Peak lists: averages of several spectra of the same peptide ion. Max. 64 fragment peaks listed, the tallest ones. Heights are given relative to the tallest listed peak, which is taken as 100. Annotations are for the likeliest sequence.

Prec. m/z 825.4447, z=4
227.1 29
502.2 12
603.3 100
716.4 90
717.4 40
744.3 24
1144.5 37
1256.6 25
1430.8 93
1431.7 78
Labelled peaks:
603.3  y6
716.4  y7 +I
1430.8  y13
1256.6  b12
717.4  y7 13C
1431.7  y13 13C
Top hit: ELAAQPDVDGFLVGGASLKPEFIDIINAATVK, 0.60; or none of these, 0.40

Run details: The sample was sourced from Zea mays. The technique used to fragment the peptides was HCD. Fragment tolerance: 0.5 m/z.